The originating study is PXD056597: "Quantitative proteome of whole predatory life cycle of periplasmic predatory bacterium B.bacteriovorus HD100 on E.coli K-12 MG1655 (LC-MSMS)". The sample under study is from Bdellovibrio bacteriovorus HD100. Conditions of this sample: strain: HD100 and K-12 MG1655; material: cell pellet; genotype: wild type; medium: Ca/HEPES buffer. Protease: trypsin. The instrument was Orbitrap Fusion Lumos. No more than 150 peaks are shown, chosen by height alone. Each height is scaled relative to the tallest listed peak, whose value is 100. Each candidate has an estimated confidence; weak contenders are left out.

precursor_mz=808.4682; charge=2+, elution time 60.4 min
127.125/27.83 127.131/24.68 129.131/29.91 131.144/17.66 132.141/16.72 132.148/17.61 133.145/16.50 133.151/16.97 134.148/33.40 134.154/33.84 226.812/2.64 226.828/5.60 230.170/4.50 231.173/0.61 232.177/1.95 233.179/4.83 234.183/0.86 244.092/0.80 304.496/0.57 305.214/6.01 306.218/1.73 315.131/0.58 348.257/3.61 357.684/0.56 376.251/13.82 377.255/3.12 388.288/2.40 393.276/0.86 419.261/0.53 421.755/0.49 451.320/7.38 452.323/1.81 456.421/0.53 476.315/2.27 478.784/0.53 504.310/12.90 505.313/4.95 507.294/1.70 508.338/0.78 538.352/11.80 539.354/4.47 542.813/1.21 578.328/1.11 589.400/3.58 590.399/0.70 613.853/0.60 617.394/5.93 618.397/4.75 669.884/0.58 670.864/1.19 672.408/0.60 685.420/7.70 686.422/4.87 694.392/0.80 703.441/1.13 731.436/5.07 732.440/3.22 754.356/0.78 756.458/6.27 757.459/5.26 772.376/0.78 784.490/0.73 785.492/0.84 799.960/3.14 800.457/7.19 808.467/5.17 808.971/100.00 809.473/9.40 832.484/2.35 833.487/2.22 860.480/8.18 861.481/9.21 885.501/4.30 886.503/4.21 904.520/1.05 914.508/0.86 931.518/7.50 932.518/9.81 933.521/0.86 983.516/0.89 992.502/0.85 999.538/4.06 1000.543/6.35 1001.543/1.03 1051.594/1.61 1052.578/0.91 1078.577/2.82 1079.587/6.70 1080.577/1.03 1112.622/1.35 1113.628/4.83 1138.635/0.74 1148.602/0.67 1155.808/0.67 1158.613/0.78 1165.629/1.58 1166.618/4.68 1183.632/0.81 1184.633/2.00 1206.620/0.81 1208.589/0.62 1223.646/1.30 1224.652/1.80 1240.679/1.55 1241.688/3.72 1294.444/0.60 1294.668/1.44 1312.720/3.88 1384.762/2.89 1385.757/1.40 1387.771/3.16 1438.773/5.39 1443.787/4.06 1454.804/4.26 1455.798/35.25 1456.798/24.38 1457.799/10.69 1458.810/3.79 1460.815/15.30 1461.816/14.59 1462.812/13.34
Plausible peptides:
  (tmtpro)-AQLNEAFSK(tmtpro) (prob. 0.99)
PTMs: a TMTpro tag on the N-terminus and a TMTpro tag on K9; Monoisotopic mass: 1614.9227 Da; Mass error: -0.5 ppm; Backbone bonds with an ion: 8 of 8; Protein's organism: Bdellovibrio bacteriovorus; Precursor neutral mass: 1614.922 Da; Order not fixed by the main ion series: none
Fragment annotation:
mz,ion
127.125,reporter
127.131,reporter
129.131,reporter
131.144,reporter
132.141,reporter
132.148,reporter
133.145,reporter
133.151,reporter
134.148,reporter
134.154,reporter
305.214,whole tag
306.218,whole tag iso1
315.131,internal NEA
348.257,a1+
376.251,b1+
377.255,b1+ iso1
451.320,y1+
452.323,y1+ iso1
476.315,a2+
504.310,b2+
505.313,b2+ iso1
538.352,y2+
539.354,y2+ iso1
589.400,a3+
590.399,a3+ iso1
617.394,b3+
618.397,b3+ iso1
685.420,y3+
686.422,y3+ iso1
703.441,a4+
731.436,b4+
732.440,b4+ iso1
756.458,y4+
757.459,y4+ iso1
799.960,parent-NH3++
808.467,parent++
832.484,a5+
833.487,a5+ iso1
860.480,b5+
885.501,y5+
886.503,y5+ iso1
931.518,b6+
999.538,y6+
1078.577,b7+
1112.622,y7+
1240.679,y8+